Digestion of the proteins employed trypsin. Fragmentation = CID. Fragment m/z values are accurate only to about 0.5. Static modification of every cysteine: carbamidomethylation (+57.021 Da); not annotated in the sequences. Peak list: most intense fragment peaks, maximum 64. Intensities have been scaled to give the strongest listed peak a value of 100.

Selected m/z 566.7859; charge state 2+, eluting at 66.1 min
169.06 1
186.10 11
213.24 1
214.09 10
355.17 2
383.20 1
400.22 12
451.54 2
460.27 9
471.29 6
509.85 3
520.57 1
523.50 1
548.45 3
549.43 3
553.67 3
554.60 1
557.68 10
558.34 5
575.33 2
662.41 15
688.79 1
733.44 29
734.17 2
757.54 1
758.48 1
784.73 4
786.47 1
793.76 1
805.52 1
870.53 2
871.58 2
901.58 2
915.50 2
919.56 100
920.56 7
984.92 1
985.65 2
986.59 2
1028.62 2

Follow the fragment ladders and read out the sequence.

Converting the precursor at m/z 566.7859 (2+) to neutral mass gives 1131.557 Da.

y ladder, read from the C-terminal end, beginning with water plus a proton (19.018):
y? 460.27: +441.25 = an unread stretch
y? 575.33: +115.06 = D
y? 662.41: +87.08 = S
y? 733.44: +71.03 = A
y? 919.56: +186.12 = W
Taking the last y ion from MH+ leaves 213.00 = a gap (could be G + R, or N + V, in either order)

The b-ion series, read from the N-terminus, with a start of 1.007 (one proton):
b2 214.09: +213.08 = a gap (could be G + R, or N + V, in either order)
b3 400.22: +186.13 = W
b4 471.29: +71.07 = A
b? 786.47: +315.18 = a gap (could be E + W, in either order)
b? 915.50: +129.03 = E
Between the last b ion and the whole peptide (MH+ - H2O): 199.05 = a gap (could be A + K/Q, in either order)

The complement of y 460.27 lies 113.17 from b 786.47: L/I

Sequence with mass gaps: (213.08 Da)WASDLE(199.05 Da). L = Leu or Ile.

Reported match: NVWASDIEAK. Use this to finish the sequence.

The gap of 213.08 is NV, calculated 213.111.
The gap of 199.05 is AK, calculated 199.132.
Its calculated mass is 1131.556 Da, and the precursor gives 1131.557.

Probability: 0.99
Labelled peaks:
- 919.56: y8
- 733.44: y7
- 662.41: y6
- 400.22: b3
- 186.10: a2
- 557.68: precursor-H2O++
- 214.09: b2
- 460.27: y4
- 920.56: y8 iso1
- 471.29: b4
- 509.85: y9++
- 575.33: y5
- 915.50: b8
- 786.47: b7